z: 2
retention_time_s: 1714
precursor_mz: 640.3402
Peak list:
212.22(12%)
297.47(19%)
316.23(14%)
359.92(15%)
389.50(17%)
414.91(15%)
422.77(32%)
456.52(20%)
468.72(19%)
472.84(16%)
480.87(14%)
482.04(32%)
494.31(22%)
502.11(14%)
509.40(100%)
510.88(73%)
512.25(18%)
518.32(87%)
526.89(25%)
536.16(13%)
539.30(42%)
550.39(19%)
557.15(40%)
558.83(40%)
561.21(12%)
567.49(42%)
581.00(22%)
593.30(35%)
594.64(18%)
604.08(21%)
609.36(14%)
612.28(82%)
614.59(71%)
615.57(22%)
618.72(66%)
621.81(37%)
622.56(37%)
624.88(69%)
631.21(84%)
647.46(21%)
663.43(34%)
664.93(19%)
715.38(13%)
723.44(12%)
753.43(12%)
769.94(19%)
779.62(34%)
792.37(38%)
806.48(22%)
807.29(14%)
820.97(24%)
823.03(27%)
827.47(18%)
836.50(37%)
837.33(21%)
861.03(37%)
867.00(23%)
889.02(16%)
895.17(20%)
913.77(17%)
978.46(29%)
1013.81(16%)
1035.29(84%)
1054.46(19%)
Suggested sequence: MLGPTGSGVLYGK, strong
Calculated mass: 1278.6642 Da | Error: +1.3 ppm | Explained intensity: 18% | Bond coverage: 3 of 12 | Protein match: cysteine desulfurase (C8U37_1128, A0A2T5IIS8) | Observed mass: 1278.666 Da | Residues whose order the peaks leave open: M1-L2, P4-G6, S7-K13
Annotated peaks:
y(11)(2+)	518.32
b(6)	557.15
y(5)-H2O	561.21
precursor-H2O(2+)	631.21
y(7)	723.44
y(10)	978.46
y(11)	1035.29

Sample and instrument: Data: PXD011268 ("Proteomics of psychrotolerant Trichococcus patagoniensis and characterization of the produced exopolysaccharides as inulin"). Taxon: Trichococcus patagoniensis. Experimental condition: strain: DSM 18806T; material: cells; treatment: growth at 30 °C; extract: French press lysate, in-gel tryptic digest; fraction: gel slice b. enzyme=trypsin. Instrument: LTQ Orbitrap; fragmentation: CID. Fragment masses are of low resolution, good to about 0.5 m/z.